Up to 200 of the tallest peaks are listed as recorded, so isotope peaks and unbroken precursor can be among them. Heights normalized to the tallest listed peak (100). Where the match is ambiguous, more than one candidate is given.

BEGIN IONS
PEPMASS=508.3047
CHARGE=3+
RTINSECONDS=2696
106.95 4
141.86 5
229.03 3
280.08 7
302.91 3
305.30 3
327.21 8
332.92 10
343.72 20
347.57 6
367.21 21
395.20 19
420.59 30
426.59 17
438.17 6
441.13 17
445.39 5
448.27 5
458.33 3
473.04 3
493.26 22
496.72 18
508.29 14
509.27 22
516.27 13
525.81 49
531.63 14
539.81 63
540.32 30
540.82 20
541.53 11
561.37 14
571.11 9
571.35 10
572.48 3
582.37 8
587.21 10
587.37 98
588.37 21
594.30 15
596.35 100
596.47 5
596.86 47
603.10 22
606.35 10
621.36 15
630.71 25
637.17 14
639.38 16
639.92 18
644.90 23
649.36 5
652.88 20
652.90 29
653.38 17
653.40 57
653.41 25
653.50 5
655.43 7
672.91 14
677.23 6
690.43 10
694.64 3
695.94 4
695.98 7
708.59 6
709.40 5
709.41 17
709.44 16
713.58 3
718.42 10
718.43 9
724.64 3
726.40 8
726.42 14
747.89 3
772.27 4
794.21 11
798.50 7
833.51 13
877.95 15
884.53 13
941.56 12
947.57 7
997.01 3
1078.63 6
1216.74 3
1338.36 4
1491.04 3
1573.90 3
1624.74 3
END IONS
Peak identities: {"582.37": "y5", "639.38": "y6 +G", "726.42": "y7 +S", "327.21": "b3 +AVR", "587.37": "b5 +LF", "884.53": "b8 +PLS", "941.56": "b9 +G", "1078.63": "b10 +H", "539.81": "b10^2", "596.35": "b11^2 +L", "652.90": "b12^2 +L", "709.44": "b13^2 +L", "621.36": "y6-18", "540.32": "b10^2 isotope", "540.82": "b10^2 2nd isotope", "588.37": "b5 isotope"}
Interpretation: AVRLFPLSGHLLLS
How sure: 90%
Mods: none
Elemental formula: C72H119N19O17
Theoretical neutral mass: 1521.9031 Da
Precursor error: -7.1 ppm
Explained intensity: 34%
Bond coverage: 9 of 13
Species: Mus musculus
Measured neutral mass: 1521.892 Da
Stretches of unproven order: A1-R3, L4-F5, P6-L7

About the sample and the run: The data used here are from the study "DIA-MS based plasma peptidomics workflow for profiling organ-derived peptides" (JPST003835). In terms of species, the sample is from Mus musculus. Endogenous peptide extraction from mouse plasma (6 µL equivalent) and organs (400 µg equivalent); timsTOF HT LC-MS with DDA and DIA acquisition; some liver DDA runs compare precursor charge ranges 1-5 and 2-5. Experimental condition: material: liver; extract: endogenous peptide extract. Measurement was carried out with no protease digestion. Data acquired on timsTOF HT.